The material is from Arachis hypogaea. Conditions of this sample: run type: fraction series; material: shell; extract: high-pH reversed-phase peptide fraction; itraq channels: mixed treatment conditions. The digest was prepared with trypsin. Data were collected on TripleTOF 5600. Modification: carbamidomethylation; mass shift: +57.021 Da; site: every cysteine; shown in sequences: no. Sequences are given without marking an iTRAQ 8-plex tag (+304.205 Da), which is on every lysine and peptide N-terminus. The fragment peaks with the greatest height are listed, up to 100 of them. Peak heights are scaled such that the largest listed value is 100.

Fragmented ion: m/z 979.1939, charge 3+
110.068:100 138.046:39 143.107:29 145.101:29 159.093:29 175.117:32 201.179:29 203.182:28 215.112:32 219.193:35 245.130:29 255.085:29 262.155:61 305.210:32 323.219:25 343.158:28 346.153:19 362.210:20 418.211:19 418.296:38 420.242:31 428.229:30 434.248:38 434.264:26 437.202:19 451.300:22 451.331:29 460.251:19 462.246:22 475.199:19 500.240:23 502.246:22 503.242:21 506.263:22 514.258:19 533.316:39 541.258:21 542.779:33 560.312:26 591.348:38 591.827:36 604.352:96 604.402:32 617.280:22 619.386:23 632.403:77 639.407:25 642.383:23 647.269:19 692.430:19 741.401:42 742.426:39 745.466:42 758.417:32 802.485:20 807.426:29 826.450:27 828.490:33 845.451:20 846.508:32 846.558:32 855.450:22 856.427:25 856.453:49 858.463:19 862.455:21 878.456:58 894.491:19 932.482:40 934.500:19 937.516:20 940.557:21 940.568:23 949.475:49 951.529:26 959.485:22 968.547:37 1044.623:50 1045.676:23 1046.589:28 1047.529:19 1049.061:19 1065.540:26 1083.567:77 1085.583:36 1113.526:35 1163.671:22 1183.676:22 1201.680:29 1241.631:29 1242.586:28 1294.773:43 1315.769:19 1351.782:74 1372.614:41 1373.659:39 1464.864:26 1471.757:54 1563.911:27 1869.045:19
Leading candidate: EVVLTPTHLGIVMEYAAGGELFER (confidence 99%)
Chemical formula: C126[13C]7H211N32[15N]O39S | Monoisotopic mass: 2934.5468 Da | Mass error: +4.5 ppm | Matched intensity: 25% | Backbone bonds with an ion: 13 of 23 | Protein: non-specific serine/threonine protein kinase (Ahy_B04g069240, A0A444ZC10) | Taxon: Arachis hypogaea
Ion assignments: H immonium 110.07; b3 632.40; b10 1351.78; b7 1044.62; y9 949.48; b9 1294.77; b4 745.47; y12 1372.61; b2 533.32; b1 434.25; b8^2 591.35; y1 175.12; whole tag 305.21; a3 604.40; b5 846.51; b12 1563.91; b11 1464.86; b8-18 1163.67